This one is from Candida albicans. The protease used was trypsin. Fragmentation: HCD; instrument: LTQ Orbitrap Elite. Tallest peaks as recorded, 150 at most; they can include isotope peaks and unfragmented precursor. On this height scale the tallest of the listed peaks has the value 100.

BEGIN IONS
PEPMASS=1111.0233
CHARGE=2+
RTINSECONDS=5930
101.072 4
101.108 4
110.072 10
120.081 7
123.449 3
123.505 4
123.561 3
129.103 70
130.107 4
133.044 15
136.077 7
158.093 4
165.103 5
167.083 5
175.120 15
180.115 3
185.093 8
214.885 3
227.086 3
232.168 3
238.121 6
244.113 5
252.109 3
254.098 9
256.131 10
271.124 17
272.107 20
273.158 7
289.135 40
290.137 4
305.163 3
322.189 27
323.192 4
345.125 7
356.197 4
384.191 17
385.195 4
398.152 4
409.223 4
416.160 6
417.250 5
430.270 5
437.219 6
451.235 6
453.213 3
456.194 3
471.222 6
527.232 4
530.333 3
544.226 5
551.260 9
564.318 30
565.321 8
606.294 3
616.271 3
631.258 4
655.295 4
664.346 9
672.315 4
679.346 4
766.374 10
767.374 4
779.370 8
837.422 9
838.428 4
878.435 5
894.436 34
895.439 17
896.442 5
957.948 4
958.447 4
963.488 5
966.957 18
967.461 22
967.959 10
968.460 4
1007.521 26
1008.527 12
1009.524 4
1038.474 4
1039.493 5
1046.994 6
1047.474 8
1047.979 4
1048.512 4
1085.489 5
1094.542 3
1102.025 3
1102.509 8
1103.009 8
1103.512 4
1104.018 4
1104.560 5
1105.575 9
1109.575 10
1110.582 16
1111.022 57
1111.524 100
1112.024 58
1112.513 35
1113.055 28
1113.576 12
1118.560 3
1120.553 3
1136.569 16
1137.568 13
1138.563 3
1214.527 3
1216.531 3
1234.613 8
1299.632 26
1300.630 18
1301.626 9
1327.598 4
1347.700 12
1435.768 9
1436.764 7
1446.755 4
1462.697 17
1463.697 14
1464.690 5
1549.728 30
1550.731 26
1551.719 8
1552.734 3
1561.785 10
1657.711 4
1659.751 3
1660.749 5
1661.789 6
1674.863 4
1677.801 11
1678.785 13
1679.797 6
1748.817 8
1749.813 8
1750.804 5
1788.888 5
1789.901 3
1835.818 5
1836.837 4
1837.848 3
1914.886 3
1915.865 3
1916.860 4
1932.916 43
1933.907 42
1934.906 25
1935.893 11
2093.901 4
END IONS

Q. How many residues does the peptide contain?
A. It has 19 residues.

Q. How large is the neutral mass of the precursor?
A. The value is 2220.032 Da, the product of (m/z − 1.00728) and 2.

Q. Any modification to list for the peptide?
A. Yes. The peptide carries the following: carbamidomethylation on C2.

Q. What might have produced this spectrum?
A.
1) KC[+57.0215]PSAQSYYELGASDLEFR, 0.99

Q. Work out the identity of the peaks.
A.
1111.524  parent^2+i
1112.024  parent^2+2i
1111.022  parent^2
1932.916  y17
1933.907  y17+i
289.135  b2
894.436  y8
564.318  y4
1549.728  y13
322.189  y2
1550.731  y13+i
1007.521  y9
1299.632  y11
1934.906  y17+2i
967.461  y17^2+i
272.107  b2-NH3
966.957  y17^2
1300.630  y11+i
271.124  b2-H2O
384.191  PSAQ internal
1462.697  y12
895.439  y8+i
1136.569  y10
175.120  y1
133.044  immonium C(cam)
1463.697  y12+i
1137.568  y10+i
1008.527  y9+i
1677.801  y14
1935.893  y17+3i
967.959  y17^2+2i
256.131  PSA internal
766.374  y6
837.422  y7
1301.626  y11+2i
185.093  PS internal
565.321  y4+i
1103.009  parent-NH3^2+i
1749.813  y15+i
1748.817  y15
1102.509  parent-NH3^2
345.125  C[+57.0215]PS internal
120.081  immonium F
136.077  immonium Y
416.160  C[+57.0215]PSA internal
451.235  y3
238.121  PSA-H2O internal
471.222  PSAQS internal
1660.749  y14-NH3
1464.690  y12+2i
167.083  PS-H2O internal
896.442  y8+2i
1085.489  b9
1750.804  y15+2i
1327.598  b11
385.195  PSAQ internal+i
838.428  y7+i
655.295  b6-NH3
101.108  a1
1038.474  y18-NH3^2
527.232  b5-NH3
957.948  y17-H2O^2
958.447  y17-H2O^2+i
679.346  y5
672.315  b6
290.137  b2+i
323.192  y2+i
767.374  y6+i
1103.512  parent-NH3^2+2i
1009.524  y9+2i
1657.711  b15
968.460  y17^2+3i
1104.018  parent-NH3^2+3i
1916.860  y17-NH3+i
101.072  immonium Q
158.093  y1-NH3
1214.527  b10
1915.865  y17-NH3
305.163  y2-NH3
1914.886  y17-H2O
1102.025  parent-H2O^2
456.194  b4-NH3
1659.751  y14-H2O
1138.563  y10+2i
1118.560  y10-H2O

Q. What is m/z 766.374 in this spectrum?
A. m/z 766.374 is assigned as y6, that is, the last 6 residues (SDLEFR), charge 1+.

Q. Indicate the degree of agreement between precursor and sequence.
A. That is an error of +7.3 ppm, since the calculated m/z is 1111.0151.

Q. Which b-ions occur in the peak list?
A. b2, b6, b9, b10, b11 and b15.

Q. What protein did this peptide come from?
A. Elongation factor 3 (CEF3, P25997), residues 636 to 654.